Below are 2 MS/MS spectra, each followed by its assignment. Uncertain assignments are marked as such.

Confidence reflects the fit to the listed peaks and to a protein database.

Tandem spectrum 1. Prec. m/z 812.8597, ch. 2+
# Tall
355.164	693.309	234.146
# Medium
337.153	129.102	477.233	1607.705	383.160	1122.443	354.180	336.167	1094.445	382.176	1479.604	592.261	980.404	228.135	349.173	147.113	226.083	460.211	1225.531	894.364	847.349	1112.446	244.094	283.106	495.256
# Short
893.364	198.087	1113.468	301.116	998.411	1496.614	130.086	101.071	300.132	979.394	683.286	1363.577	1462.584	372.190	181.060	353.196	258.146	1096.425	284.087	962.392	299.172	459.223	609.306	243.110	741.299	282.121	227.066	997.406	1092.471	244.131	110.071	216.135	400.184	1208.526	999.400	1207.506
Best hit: KDDEENYLDLFSH, uncertain; or KSHFDFEEEDVDK, outside chance
Fragment ions (first sequence): y2 243.11 | y12 1496.61 | b2 244.13 | b7 894.36 | b9 1122.44 | y11-H2O 1363.58 | y12-NH3 1479.60 | b11-NH3²⁺ 683.29 | a2 216.14 | H immonium 110.07

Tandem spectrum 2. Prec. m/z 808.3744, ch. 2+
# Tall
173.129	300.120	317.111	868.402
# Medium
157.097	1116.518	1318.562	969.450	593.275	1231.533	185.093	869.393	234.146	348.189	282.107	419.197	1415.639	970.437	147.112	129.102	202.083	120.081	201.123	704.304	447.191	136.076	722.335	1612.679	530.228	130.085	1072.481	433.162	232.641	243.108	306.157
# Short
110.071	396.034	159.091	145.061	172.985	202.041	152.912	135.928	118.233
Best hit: SLPSDFTFQNMNSK, secure
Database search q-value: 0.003
Protein: Serine/threonine-protein kinase 38 (STK38, Q15208)
Fragment ions: y1 147.11 | y2 234.15 | y3 348.19 | y5 593.28 | y7 868.40 | y8 969.45 | y9 1116.52 | y10 1231.53 | y11 1318.56 | y12 1415.64 | b2 201.12 | y1-H2O 129.10 | y1-NH3 130.09 | y6-NH3 704.30 | a2 173.13 | internal PS-CO 157.10 | internal PS 185.09 | internal NS 202.08 | internal QN 243.11 | internal PSD-H2O 282.11 | internal PSD 300.12 | internal PSDF 447.19 | F immonium 120.08

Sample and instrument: Sample: Homo sapiens. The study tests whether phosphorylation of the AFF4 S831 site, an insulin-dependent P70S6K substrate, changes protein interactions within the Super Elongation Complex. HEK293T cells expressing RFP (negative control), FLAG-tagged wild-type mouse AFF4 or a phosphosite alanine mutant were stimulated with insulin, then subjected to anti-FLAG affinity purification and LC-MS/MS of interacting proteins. Digested with trypsin. Mass spectrometer: Orbitrap Fusion Lumos. Charge deconvolution was applied to those fragments whose charge was readable.